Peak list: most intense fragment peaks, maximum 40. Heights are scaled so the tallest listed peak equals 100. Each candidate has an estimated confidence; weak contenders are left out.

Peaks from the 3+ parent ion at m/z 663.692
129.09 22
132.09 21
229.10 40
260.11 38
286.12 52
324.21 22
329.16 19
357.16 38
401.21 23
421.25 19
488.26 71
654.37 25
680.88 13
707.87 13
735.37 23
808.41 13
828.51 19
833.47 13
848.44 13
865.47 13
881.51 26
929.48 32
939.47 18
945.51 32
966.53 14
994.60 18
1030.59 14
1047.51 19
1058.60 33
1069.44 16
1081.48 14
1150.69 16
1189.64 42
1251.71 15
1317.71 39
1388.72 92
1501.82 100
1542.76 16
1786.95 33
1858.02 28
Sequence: KM(+15.99)RMATPLLMQALPMGAL (prob. 85%); KMRM(+15.99)ATPLLMQALPMGAL (prob. 10%)
Mods: oxidation on M2
Molecular formula: C86H153N23O22S4
Intensity explained: 66%
Cleavages seen: 10 of 17
Species: Homo sapiens
Identified fragments (best match):
* 488.26 = y5
* 735.37 = b6
* 945.51 = b8
* 1058.60 = b9
* 1189.64 = b10
* 1317.71 = b11
* 1388.72 = b12
* 1501.82 = b13
* 865.47 = b15 2+
* 1786.95 = b16
* 1858.02 = b17
* 929.48 = b17 2+
* 881.51 = b8-CH4SO
* 994.60 = b9-CH4SO
* 1030.59 = a9
* 229.10 = internal-PM
* 260.11 = internal-MQ
* 357.16 = internal-PMGA
* 654.37 = internal-PLLMQA

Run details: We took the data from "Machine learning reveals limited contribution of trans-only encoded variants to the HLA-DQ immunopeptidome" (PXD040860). organism=Homo sapiens. These peptides were analyzed without prior protease digestion. Spectrometer: TripleTOF 5600.